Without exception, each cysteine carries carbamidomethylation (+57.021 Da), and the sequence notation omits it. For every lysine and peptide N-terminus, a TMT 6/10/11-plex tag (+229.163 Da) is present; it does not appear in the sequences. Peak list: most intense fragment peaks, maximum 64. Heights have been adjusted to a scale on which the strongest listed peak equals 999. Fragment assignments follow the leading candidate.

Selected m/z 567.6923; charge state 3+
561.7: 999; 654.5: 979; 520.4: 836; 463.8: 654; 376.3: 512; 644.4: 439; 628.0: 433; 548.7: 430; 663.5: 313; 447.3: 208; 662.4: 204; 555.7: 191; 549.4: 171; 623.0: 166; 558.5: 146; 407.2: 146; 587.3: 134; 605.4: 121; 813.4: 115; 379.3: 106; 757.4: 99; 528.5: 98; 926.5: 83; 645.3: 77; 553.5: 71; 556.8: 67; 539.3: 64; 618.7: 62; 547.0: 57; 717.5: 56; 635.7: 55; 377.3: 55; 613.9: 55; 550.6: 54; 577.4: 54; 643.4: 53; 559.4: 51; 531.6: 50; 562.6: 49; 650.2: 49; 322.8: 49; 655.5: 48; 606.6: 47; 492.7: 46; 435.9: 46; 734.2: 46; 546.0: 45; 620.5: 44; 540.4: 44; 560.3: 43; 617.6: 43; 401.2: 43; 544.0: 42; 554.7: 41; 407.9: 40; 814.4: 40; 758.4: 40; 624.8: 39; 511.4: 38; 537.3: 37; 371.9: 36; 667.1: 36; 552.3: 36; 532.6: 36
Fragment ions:
m/z 376.3: y1+ +K
m/z 447.3: y2+ +A
m/z 605.4: y4+ +GT
m/z 662.4: y5+ +G
m/z 813.4: b6+
m/z 407.2: b6++
m/z 926.5: b7+ +I
m/z 463.8: b7++
m/z 520.4: b8++ +L
m/z 548.7: b9++ +G
m/z 577.4: b10++ +G
m/z 628.0: b11++ +T
m/z 663.5: b12++ +A
m/z 587.3: y4-H2O+
m/z 644.4: y5-H2O+
m/z 757.4: y6-H2O+
m/z 379.3: y6-H2O++
m/z 654.5: b12-H2O++
m/z 561.7: p-H2O+++
m/z 377.3: y1+ isotope
m/z 606.6: y4+ isotope
m/z 814.4: b6+ isotope
Suggested sequence: ISIAQAILGGTAK (99%)
Explained intensity: 73%
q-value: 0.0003
Observed mass: 1700.055 Da
Cleavage: one end was not made by the enzyme

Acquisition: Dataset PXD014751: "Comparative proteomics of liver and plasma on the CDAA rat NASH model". Sample origin: Rattus norvegicus. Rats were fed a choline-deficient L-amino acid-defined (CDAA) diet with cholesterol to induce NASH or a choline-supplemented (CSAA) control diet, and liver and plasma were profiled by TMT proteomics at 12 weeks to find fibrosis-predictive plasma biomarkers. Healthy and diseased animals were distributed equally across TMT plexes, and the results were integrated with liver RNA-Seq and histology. The peptides result from digestion with trypsin. Instrument and fragmentation method: Orbitrap Fusion Lumos, CID. Fragment m/z values are accurate only to about 0.5.